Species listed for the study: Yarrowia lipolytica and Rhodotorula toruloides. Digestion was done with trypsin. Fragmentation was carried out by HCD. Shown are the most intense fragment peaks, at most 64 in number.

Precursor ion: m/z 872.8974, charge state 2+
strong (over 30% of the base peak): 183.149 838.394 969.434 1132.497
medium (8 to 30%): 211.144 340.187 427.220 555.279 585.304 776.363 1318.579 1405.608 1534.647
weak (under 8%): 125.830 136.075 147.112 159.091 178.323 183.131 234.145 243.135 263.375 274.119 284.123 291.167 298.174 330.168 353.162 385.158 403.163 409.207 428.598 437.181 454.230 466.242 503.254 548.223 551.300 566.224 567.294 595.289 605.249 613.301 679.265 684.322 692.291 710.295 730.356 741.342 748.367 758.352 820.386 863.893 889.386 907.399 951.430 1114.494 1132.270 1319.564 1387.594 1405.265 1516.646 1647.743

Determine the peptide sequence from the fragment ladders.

The neutral mass calculated from the precursor m/z 872.8974 and charge 2+ is 1743.780 Da.

Reading from the C-terminal end, the y series starts at water plus a proton (19.018):
y1 147.112: +128.094 = K
y2 234.145: +87.033 = S
y3 291.167: +57.022 = G
y4 454.230: +163.063 = Y
y5 555.279: +101.049 = T
y6 684.322: +129.043 = E
y7 741.342: +57.020 = G
y8 838.394: +97.052 = P
y9 969.434: +131.040 = M
y10 1132.497: +163.063 = Y
y11 1318.579: +186.082 = W
y12 1405.608: +87.029 = S
y13 1534.647: +129.039 = E
y14 1647.743: +113.096 = L/I
Subtract the last y ion from the whole peptide (MH+): 97.04 = P

Reading from the N-terminal end, the b series starts at a proton (1.007):
b2 211.144: +210.137 = a gap consistent with L/I + P
b3 340.187: +129.043 = E
b4 427.220: +87.033 = S
b5 613.301: +186.081 = W
b6 776.363: +163.062 = Y
b7 907.399: +131.036 = M

Spectrum assigned to PIESWYMPGETYGSK (calc. 1743.781 Da). These steps cannot tell L from I.

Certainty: very strong, 99%
Peak assignments:
- 147.11: y1
- 234.15: y2
- 291.17: y3
- 454.23: y4
- 555.28: y5
- 684.32: y6
- 741.34: y7
- 838.39: y8
- 969.43: y9
- 1132.50: y10
- 1318.58: y11
- 1405.61: y12
- 1534.65: y13
- 1647.74: y14
- 211.14: b2
- 340.19: b3
- 427.22: b4
- 613.30: b5
- 776.36: b6
- 907.40: b7
- 820.39: y8-H2O
- 951.43: y9-H2O
- 1114.49: y10-H2O
- 1387.59: y12-H2O
- 1516.65: y13-H2O
- 409.21: b4-H2O
- 595.29: b5-H2O
- 758.35: b6-H2O
- 889.39: b7-H2O
- 183.15: a2
- 585.30: a5
- 748.37: a6
- 863.89: precursor-H2O^2+
- 243.14: internal IE
- 274.12: internal SW
- 284.12: internal PGE
- 330.17: internal IES
- 403.16: internal ESW
- 437.18: internal SWY
- 566.22: internal ESWY
- 136.08: imm(Y)
- 159.09: imm(W)